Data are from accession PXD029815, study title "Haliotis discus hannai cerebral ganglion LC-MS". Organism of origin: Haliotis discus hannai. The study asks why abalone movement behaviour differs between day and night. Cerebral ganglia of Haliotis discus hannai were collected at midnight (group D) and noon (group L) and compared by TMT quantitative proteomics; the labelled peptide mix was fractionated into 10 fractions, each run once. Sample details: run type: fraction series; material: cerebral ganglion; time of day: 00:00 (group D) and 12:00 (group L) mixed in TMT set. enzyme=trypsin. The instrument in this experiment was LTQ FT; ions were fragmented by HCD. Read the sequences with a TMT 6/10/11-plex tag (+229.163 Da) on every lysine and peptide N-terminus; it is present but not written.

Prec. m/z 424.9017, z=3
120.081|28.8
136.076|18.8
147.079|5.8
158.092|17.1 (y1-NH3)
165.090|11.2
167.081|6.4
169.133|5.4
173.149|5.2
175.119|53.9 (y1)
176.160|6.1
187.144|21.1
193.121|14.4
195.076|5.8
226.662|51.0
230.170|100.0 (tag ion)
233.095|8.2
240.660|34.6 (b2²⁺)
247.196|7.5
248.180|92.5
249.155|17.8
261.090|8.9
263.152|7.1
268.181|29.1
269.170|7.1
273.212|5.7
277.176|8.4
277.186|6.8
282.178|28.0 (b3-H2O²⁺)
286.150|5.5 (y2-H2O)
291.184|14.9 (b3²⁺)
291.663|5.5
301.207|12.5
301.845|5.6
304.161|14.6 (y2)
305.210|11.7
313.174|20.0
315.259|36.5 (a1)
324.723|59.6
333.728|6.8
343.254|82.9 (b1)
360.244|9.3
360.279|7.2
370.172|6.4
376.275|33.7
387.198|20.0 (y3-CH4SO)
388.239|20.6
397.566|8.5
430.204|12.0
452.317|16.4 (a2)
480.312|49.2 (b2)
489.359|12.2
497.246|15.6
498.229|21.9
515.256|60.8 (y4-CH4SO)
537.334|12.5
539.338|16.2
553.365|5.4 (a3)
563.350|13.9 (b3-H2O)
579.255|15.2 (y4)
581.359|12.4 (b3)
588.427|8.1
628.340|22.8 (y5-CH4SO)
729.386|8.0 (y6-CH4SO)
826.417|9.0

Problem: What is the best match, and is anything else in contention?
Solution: LHTIQM(+15.99)ER (98%)

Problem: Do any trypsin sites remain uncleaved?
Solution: No.